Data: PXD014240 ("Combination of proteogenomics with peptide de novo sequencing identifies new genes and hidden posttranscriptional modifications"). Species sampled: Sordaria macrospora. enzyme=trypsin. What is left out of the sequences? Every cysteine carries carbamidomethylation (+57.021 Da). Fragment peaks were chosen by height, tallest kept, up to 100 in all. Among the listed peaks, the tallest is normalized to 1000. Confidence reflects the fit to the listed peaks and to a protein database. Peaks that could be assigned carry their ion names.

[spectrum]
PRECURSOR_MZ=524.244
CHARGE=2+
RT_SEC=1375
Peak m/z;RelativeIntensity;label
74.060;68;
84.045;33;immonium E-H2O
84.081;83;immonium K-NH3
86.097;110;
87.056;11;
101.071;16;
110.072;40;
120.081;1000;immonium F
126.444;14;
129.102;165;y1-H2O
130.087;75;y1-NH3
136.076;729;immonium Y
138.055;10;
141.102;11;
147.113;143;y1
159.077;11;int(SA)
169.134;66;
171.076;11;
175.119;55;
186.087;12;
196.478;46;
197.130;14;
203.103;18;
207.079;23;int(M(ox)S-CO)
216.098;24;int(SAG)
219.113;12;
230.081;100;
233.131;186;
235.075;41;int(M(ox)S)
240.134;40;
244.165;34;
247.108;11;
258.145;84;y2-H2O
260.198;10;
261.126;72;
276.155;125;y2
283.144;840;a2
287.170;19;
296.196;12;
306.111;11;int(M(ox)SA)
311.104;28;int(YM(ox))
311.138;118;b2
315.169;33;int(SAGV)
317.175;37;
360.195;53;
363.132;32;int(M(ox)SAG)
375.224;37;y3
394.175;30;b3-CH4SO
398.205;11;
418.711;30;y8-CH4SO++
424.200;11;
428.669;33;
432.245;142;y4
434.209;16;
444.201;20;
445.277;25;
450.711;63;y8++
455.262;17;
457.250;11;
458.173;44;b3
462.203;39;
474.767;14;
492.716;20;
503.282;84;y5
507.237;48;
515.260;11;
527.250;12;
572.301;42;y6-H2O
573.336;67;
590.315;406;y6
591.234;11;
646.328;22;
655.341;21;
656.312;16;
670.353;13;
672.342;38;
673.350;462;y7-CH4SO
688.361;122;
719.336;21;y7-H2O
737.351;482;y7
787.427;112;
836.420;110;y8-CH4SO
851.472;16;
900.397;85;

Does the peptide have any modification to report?
Modified: yes (oxidation on M3).

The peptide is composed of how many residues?
9 amino acid residues.

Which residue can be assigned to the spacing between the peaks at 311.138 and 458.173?
A gap of 147.035 fits methionine (M) with oxidation, residue mass 147.035.

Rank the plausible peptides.
* FYM(ox)SAGVEK: 99%
Likely co-fragmented peptide: M(ox)LVDGAGQIK/2 at m/z 524.28, with y2 260.198, b2 261.126, b3 360.195, y4 445.277, y6 573.336, y7 688.361, y8 787.427